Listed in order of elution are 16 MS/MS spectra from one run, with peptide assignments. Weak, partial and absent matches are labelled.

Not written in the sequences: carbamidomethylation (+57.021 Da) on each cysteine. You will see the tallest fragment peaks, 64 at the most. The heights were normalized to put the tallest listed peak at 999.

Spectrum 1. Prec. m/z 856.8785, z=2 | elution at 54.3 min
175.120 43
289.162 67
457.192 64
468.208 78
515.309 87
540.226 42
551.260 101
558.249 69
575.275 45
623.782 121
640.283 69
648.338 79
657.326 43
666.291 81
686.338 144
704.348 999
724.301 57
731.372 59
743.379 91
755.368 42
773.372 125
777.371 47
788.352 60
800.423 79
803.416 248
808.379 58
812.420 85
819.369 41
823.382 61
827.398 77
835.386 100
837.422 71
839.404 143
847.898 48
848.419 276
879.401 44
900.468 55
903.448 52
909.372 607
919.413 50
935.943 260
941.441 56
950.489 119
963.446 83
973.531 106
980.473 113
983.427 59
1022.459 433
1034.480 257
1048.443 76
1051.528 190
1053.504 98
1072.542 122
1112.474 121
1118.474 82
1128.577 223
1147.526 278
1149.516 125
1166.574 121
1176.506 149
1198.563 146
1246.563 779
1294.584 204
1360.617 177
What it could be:
1) CSGENNTFVPTEETK | 90%
Assigned peaks:
704.348  y6
803.416  y7
1051.528  y9
686.338  y6-18
950.489  y8

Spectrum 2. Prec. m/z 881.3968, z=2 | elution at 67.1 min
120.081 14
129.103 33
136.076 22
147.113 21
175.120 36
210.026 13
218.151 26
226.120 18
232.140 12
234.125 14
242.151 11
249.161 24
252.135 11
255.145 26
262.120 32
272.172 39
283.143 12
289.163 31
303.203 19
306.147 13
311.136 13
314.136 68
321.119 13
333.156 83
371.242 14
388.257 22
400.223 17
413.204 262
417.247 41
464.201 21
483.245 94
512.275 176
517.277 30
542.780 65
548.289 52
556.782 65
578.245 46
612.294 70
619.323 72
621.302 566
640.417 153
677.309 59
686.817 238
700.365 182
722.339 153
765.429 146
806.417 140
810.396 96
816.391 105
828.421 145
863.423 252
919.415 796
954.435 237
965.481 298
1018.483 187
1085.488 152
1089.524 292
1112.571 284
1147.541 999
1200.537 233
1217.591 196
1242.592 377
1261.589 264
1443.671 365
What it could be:
1) M[Oxidation]PANANPEDFAAVEGGR | 90%
Assigned peaks:
1147.541  y11
1261.589  y12
806.417  y8
175.120  y1
289.163  y3
517.277  y5
120.081  immonium F
232.140  y2
252.135  b3-64

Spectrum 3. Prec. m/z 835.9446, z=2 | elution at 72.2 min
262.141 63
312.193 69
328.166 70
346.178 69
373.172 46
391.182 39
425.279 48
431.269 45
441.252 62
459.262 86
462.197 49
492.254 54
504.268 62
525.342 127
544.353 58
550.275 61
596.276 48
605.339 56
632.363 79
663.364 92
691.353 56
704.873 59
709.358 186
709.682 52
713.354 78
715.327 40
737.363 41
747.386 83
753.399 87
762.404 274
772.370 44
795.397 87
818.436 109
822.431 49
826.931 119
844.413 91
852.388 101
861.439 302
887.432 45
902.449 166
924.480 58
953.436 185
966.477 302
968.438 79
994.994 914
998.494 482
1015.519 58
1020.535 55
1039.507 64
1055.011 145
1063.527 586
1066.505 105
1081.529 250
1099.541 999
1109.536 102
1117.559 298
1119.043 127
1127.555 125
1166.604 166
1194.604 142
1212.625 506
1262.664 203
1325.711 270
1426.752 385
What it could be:
1) FPTLITHNDKLEDK | 99%
Assigned peaks:
1099.541  y9
1212.625  y10
998.494  y8
1426.752  y12
861.439  y7
762.404  y13^2
1325.711  y11
1081.529  y9-18
1194.604  y10-18
826.931  parent-18^2
663.364  y11^2
844.413  y7-17
753.399  y13-18^2
459.262  b4
747.386  y6
632.363  y5
328.166  b3-18
312.193  internal-PTL
346.178  b3
262.141  y2
504.268  y4
441.252  b4-18
550.275  y9^2
704.873  y12-18^2
425.279  internal-PTLI
373.172  y3-18
431.269  a4
391.182  y3

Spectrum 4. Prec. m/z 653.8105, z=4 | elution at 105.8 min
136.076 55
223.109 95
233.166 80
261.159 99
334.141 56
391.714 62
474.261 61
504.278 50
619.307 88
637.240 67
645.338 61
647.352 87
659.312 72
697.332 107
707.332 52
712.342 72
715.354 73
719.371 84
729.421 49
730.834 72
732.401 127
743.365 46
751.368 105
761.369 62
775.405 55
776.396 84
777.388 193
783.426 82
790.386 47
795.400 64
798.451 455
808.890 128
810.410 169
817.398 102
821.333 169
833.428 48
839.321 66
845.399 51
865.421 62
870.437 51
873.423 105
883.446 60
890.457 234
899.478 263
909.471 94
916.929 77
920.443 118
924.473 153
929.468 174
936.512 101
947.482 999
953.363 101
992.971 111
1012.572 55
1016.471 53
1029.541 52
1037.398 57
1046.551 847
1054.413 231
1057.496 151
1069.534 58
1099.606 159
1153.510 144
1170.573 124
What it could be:
1) SYTVLDTSEDAIM[Oxidation]LHVNHGHDNK | 90%
Assigned peaks:
1057.496  y9
808.890  y14^2
1170.573  y10
920.443  y8
751.368  y13^2
873.423  y15^2
261.159  y2
223.109  a2
916.929  y16^2
659.312  y11^2
334.141  b3-18
136.076  immonium Y
1016.471  y18-17^2
707.332  y6

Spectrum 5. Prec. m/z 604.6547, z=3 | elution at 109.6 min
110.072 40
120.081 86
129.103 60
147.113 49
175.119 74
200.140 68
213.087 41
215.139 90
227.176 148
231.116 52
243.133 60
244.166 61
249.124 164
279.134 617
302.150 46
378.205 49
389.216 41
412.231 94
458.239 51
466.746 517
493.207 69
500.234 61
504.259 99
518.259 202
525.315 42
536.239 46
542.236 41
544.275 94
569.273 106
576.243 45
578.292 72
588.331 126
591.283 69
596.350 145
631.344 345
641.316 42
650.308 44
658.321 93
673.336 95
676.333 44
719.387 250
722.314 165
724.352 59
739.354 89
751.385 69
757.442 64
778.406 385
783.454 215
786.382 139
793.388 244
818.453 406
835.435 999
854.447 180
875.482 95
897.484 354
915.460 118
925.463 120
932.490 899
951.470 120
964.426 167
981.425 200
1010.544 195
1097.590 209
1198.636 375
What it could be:
1) IEEEITSLDSVALHQK | 85%
2) LEEEITSLDSVALHQK | 10%
Assigned peaks under the best match:
1198.636  y11
897.484  y8
1097.590  y10
1010.544  y9
596.350  y5
915.460  b8
412.231  y3
215.139  a2
243.133  b2
129.103  y1-18
147.113  y1
525.315  y4
110.072  immonium H

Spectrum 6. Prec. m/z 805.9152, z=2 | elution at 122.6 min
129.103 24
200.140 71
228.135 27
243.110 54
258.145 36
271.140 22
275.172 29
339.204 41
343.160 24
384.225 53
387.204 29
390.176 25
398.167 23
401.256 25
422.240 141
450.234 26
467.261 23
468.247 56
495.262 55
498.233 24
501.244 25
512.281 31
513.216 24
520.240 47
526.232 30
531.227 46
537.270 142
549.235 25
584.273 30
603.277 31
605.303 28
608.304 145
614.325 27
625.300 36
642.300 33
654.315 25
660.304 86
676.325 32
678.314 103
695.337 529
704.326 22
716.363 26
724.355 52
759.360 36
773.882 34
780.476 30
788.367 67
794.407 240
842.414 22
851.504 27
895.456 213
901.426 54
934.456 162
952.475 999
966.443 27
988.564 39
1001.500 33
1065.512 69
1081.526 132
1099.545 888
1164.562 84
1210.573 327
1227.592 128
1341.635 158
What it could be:
1) LGVNQFGTVSADFQK | 99%
Assigned peaks:
952.475  y9
1099.545  y10
695.337  y6
1210.573  y11-17
794.407  y7
895.456  y8
934.456  y9-18
1341.635  y12
608.304  y5
537.270  y4
422.240  y3
1081.526  y10-18
1227.592  y11
678.314  y6-17
495.262  b5-17
243.110  internal-NQ
384.225  b4
520.240  y4-17
258.145  y2-17
512.281  b5
275.172  y2
605.303  y11-18^2
390.176  internal-NQF
129.103  y1-18
271.140  internal-GVN

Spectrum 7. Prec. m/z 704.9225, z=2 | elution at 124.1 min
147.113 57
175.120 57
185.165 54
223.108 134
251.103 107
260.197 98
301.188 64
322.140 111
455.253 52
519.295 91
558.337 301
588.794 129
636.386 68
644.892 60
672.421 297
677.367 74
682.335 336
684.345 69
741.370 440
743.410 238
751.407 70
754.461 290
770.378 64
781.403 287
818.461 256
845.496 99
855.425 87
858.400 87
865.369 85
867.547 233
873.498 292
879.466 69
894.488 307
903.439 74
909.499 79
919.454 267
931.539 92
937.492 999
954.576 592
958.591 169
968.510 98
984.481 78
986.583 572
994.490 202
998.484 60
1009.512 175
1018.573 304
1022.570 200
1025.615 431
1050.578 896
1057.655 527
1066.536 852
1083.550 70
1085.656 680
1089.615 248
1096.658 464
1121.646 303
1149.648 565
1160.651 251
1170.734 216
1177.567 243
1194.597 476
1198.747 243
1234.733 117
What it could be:
1) [Acetyl]-M[Oxidation]IRPQGPVLVLK | 99%
Assigned peaks:
937.492  b8
1050.578  b9
1085.656  b10-64
986.583  b9-64
1149.648  b10
741.370  b6
1121.646  a10
873.498  b8-64
260.197  y2
909.499  a8
684.345  b5
147.113  y1
Probable second peptide in the scan: SYAASLM[Oxidation]IGLVNR (2+, m/z 705.88): y1 175.120, b2 251.103, b3 322.140, y5 558.337, y7 818.461, y8 931.539, y9 1018.573, y10 1089.615, y11 1160.651

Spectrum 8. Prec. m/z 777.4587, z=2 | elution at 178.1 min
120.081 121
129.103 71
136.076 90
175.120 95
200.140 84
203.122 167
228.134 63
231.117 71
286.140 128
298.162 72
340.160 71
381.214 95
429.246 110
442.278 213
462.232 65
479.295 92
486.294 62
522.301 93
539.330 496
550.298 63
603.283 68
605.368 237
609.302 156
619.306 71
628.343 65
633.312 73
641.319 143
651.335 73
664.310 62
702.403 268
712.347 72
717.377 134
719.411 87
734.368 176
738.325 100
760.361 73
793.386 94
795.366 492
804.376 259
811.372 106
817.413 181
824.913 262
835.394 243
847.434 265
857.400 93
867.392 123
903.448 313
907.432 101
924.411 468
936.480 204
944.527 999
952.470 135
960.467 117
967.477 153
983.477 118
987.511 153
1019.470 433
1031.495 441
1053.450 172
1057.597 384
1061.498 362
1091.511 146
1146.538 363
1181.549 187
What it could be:
1) QVIGVLPQNPITFK | 90%
Assigned peaks:
944.527  y8
1057.597  y9
605.368  y5
120.081  immonium F
381.214  b4-17
479.295  b5-18
719.411  y6
200.140  a2
129.103  y1-18
228.134  b2

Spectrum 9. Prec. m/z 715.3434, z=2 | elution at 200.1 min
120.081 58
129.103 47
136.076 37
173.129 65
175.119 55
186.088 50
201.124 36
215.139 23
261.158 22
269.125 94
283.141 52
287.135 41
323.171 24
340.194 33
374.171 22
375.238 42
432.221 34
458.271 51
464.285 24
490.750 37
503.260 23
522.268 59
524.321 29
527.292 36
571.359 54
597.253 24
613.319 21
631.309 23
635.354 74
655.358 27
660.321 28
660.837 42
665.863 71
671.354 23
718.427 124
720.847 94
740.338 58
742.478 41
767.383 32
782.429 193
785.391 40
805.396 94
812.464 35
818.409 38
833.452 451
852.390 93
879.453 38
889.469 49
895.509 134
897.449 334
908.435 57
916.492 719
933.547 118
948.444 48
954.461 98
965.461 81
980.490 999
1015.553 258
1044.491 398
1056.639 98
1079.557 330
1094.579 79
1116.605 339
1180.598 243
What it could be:
1) GQTVM[Oxidation]DFLM[Oxidation]SLR | 99%
Assigned peaks:
980.490  y8-64
833.452  y7-64
1044.491  y8
897.449  y7
1079.557  y9-64
1180.598  y10-64
782.429  y6
718.427  y6-64
269.125  b3-18
635.354  y5
522.268  y4
120.081  immonium F
908.435  b8
175.119  y1
571.359  y5-64
458.271  y4-64
186.088  b2
375.238  y3
287.135  b3
879.453  y7-18

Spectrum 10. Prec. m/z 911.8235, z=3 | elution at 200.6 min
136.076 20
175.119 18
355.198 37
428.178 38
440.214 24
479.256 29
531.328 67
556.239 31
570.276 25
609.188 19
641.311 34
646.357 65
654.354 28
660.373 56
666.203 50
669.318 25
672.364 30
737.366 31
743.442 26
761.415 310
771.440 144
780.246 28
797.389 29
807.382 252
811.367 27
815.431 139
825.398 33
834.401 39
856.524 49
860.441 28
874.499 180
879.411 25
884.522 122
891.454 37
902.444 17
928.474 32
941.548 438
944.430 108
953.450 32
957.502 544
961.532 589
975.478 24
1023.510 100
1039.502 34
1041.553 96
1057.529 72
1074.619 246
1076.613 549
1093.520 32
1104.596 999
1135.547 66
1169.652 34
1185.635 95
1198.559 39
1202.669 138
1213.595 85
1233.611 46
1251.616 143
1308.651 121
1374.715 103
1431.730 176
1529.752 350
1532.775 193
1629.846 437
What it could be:
1) LRDSVTVLGYPTGGDQLSITEGIVSR | 99%
Assigned peaks:
1104.596  b10
961.532  y9
1076.613  a10
941.548  b9
1629.846  y16
761.415  y7
1074.619  y10
1532.775  y15
874.499  y8
1431.730  y14
771.440  b7
815.431  y16^2
1202.669  y11
884.522  b8
1374.715  y13
1185.635  y11-17
531.328  y5
660.373  y6
856.524  a8
428.178  internal-PTGGD
556.239  internal-PTGGDQ
672.364  b6
654.354  b6-18
743.442  a7
136.076  immonium Y
175.119  y1

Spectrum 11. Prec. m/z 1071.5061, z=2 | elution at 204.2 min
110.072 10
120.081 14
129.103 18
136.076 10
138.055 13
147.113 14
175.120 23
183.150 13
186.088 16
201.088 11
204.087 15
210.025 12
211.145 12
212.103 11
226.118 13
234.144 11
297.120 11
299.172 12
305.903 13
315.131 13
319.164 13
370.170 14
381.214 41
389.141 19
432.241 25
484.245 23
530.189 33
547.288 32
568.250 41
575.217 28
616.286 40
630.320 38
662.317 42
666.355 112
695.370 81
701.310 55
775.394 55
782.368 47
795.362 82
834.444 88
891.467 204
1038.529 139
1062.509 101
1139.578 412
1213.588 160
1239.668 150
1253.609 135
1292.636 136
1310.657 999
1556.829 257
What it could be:
1) GGAMEEEKPANFWSQVFSK | 90%
Assigned peaks:
1310.657  y11
1213.588  y10
1292.636  y11-18
1062.509  parent-18^2
695.370  y6
775.394  y13-18^2
381.214  y3
616.286  internal-PANFW
575.217  b6
484.245  internal-EEKP
129.103  y1-18
186.088  b3
120.081  immonium F
147.113  y1
234.144  y2

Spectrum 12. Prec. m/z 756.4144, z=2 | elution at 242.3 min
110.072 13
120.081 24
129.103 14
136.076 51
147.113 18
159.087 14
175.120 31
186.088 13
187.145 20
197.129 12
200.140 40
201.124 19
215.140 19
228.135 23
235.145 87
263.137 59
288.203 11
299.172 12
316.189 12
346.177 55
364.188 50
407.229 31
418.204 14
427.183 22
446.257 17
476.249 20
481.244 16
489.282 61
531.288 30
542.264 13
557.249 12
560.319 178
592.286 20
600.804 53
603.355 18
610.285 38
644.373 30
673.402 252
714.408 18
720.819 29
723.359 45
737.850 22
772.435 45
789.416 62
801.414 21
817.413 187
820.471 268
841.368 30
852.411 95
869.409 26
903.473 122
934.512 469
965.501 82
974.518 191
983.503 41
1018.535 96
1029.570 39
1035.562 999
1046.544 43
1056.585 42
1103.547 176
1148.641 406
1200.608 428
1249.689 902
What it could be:
1) YVTLTNFLASNLR | 99%
Assigned peaks:
1035.562  y9
1249.689  y11
934.512  y8
1148.641  y10
820.471  y7
673.402  y6
560.319  y5
1018.535  y9-17
235.145  a2
489.282  y4
263.137  b2
346.177  b3-18
136.076  immonium Y
364.188  b3
200.140  internal-NL-28
175.120  y1
120.081  immonium F
228.135  internal-NL
476.249  internal-LTNF
187.145  internal-TL-28
201.124  internal-VT
215.140  internal-TL
316.189  internal-TLT
197.129  internal-TL-18
288.203  y2

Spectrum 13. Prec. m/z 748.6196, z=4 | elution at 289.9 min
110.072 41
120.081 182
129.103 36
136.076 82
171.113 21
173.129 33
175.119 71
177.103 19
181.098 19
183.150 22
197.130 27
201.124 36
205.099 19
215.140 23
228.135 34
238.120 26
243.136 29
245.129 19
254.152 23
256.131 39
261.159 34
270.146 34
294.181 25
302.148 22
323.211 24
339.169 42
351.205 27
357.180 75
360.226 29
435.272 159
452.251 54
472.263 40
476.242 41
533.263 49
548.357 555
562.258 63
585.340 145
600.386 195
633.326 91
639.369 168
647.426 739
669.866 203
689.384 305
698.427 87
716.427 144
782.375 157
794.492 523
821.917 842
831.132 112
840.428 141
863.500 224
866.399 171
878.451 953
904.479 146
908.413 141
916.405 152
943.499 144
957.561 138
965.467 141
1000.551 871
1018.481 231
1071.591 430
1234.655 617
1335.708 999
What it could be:
1) FGPTLPDHAYYGEHATYNYFVLFIR | 90%
Assigned peaks:
1335.708  y10
647.426  y5
1234.655  y9
548.357  y4
794.492  y6
1071.591  y8
120.081  immonium F
435.272  y3
957.561  y7
136.076  immonium Y
175.119  y1
110.072  immonium H
256.131  internal-GPT
261.159  internal-LF
360.226  internal-FVL
197.130  internal-TL-18
238.120  internal-GPT-18
215.140  internal-TL
302.148  b3
177.103  a2
205.099  b2

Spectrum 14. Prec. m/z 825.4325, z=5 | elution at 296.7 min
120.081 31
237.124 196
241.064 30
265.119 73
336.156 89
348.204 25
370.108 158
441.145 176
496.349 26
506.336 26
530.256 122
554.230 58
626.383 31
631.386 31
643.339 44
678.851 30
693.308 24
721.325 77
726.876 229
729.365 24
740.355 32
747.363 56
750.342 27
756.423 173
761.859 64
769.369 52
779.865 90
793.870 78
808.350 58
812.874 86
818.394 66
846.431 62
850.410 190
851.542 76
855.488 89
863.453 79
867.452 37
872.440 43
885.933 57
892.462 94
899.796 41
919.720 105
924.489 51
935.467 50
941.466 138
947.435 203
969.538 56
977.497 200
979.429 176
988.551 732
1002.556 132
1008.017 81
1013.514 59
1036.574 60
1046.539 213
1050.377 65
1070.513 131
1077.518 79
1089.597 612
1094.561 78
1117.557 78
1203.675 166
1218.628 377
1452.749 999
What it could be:
1) TYALPIHVNAM[Oxidation]ISPEDEHLPLVTLPHESFVLLPEER | 90%
Assigned peaks:
1452.749  y12
988.551  y17^2
1089.597  y9
1218.628  y10
726.876  y12^2
237.124  a2
756.423  y6
1002.556  y8
530.256  y4
855.488  y7
336.156  b3
265.119  b2
1036.574  y18-17^2
643.339  y5
120.081  immonium F
348.204  internal-PIH

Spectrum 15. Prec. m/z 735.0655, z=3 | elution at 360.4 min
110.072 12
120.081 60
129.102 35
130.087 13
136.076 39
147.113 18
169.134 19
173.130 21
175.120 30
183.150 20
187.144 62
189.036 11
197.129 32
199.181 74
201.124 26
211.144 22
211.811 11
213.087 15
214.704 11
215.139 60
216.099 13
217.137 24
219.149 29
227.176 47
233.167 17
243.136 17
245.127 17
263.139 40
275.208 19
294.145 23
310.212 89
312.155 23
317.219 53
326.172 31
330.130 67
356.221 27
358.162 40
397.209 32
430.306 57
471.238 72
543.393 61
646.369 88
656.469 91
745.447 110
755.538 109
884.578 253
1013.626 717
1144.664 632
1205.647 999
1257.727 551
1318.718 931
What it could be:
1) ILETVDDVLTDMIVEELKK | 90%
Assigned peaks:
1205.647  y10
745.447  y6
199.181  a2
330.130  internal-VDD
227.176  b2
358.162  internal-VEE
129.102  y1-18
356.221  b3
275.208  y2
147.113  y1
130.087  y1-17

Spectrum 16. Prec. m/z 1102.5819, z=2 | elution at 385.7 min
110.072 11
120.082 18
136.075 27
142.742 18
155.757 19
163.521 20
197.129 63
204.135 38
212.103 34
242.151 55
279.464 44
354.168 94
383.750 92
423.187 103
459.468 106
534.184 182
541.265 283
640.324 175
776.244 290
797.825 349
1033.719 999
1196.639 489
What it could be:
1) QLESFYIQTLLDIVSSYGK | 60%
Assigned peaks:
541.265  y5
640.324  y6
354.168  b3-17
242.151  b2
204.135  y2
136.075  immonium Y
120.082  immonium F

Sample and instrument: Species listed for the study: Homo sapiens and Toxoplasma gondii RH. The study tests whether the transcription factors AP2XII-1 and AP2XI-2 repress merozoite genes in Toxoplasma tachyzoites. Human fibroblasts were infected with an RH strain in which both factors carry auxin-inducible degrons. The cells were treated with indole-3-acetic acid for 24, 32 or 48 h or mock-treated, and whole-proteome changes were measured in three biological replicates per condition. Sample conditions: strain: RH AP2XII-1 mAID / AP2XI-2 mAID; material: infected human foreskin fibroblast cells; genotype: AP2XII-1 and AP2XI-2 conditional double knockdown (auxin-inducible degron); treatment: indole-3-acetic acid (AP2 depletion); time: 48 h; medium: DMEM with 10% fetal bovine serum. Cleavage enzyme: trypsin. Instrument of acquisition: Q Exactive HF.